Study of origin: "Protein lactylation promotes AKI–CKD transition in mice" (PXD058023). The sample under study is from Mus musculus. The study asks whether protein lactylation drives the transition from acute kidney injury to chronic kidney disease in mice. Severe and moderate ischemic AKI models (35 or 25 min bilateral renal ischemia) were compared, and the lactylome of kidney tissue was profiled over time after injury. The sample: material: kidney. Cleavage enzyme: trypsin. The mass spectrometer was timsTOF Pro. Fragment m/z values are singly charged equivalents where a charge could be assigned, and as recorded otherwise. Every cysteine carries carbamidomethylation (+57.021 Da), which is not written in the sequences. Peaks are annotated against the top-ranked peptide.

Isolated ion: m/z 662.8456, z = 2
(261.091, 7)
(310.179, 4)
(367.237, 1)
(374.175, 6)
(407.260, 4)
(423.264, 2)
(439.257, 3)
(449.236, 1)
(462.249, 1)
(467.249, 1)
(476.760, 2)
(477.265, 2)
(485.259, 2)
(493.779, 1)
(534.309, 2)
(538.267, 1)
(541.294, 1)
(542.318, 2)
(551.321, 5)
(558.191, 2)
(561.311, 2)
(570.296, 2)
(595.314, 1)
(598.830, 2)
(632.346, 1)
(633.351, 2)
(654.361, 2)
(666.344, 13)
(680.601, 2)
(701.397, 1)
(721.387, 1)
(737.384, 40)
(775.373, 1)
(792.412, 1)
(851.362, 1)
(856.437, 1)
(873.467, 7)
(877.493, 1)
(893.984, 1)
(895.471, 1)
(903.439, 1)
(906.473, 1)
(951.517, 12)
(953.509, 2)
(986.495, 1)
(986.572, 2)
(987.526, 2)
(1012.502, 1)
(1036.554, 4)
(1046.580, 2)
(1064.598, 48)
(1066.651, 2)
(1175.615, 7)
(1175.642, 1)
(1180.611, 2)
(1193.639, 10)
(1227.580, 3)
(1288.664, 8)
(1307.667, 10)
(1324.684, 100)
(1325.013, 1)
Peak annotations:
310.179 → y2 +YK
423.264 → y3 +L
551.321 → y4 +Q
666.344 → y5 +D
737.384 → y6 +A
951.517 → y7 +K[+86.0368]
1064.598 → y8 +L
1193.639 → y9 +E
261.091 → b2 +ME
374.175 → b3 +L
467.249 → y7-H2O^2
1046.580 → y8-H2O
1175.642 → y9-H2O
570.296 → b4-H2O
1324.684 → precursor
Possible identities:
1) MELK[+86.0368]ADQLYK [0.90]
Molecular formula: C59H97N13O19S; Matched intensity: 71%; Bond coverage: 8 of 9; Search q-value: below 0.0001; Residues the ladder does not order: Y9-K10